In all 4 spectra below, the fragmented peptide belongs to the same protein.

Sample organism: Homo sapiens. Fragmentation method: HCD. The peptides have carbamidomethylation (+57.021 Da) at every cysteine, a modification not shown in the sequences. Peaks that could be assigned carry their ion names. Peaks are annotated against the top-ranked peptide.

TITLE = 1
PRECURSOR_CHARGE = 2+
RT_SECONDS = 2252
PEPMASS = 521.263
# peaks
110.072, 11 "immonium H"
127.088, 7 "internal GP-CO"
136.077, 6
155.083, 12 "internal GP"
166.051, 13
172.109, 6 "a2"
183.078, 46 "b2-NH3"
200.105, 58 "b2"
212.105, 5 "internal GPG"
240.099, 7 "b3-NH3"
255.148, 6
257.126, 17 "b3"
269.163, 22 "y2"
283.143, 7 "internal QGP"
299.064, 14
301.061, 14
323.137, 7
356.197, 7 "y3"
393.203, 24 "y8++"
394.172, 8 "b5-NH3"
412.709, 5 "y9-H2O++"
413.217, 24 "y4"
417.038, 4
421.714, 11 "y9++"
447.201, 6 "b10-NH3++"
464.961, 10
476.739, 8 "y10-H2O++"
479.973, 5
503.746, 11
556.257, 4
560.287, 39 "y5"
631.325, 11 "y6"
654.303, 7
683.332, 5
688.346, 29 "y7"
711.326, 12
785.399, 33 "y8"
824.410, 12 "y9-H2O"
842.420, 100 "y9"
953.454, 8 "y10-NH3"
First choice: AQGPGAFGSHL (99%)

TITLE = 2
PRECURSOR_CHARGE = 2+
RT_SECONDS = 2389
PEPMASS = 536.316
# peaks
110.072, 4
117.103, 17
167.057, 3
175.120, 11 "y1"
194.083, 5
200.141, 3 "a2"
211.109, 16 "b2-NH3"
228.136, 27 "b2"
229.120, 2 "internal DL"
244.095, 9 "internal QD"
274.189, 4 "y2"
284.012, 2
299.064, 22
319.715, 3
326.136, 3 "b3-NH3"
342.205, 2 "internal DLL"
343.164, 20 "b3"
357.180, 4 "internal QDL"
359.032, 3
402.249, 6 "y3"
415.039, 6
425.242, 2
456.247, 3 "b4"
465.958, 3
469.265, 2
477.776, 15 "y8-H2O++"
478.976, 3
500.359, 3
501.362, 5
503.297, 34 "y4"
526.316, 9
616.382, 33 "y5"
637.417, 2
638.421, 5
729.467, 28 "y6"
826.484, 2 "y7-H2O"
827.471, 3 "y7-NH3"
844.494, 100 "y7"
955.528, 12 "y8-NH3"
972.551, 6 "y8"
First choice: VQDLLTQVR (99%)

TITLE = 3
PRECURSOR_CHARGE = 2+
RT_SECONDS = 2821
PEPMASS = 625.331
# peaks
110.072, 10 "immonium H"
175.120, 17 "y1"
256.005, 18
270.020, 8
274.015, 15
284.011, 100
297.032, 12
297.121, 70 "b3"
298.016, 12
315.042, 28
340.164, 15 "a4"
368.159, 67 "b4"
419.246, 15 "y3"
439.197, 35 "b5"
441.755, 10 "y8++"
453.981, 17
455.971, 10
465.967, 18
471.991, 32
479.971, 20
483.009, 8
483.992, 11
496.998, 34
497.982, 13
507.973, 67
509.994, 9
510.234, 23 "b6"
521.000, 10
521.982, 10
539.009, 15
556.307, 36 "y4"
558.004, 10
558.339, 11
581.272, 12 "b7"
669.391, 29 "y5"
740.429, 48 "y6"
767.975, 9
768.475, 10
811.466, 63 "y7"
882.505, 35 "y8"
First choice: (pyro)-QANAAAALHMLR (99%)

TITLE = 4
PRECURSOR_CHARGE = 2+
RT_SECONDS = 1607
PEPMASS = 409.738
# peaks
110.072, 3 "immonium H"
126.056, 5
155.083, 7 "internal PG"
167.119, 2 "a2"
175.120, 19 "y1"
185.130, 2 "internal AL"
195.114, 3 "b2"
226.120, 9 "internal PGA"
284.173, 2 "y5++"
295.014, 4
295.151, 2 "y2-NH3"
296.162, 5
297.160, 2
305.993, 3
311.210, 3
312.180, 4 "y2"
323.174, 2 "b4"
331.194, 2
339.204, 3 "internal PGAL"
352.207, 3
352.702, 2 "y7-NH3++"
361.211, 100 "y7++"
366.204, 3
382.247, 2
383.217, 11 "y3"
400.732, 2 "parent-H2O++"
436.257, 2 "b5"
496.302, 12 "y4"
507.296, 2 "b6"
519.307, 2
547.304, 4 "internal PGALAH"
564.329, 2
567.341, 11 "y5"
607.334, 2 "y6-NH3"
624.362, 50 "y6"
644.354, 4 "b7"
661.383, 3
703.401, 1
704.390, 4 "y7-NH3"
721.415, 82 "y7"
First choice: PPGALAHR (99%)

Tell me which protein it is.
Ras and Rab interactor 1 (RIN1, Q13671).

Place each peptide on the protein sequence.
QANAAAALHMLR (73-84), VQDLLTQVR (383-391), AQGPGAFGSHL (474-484), PPGALAHR (685-692).

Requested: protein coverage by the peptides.
The sequence coverage is 40 of 783 residues, equal to 5%.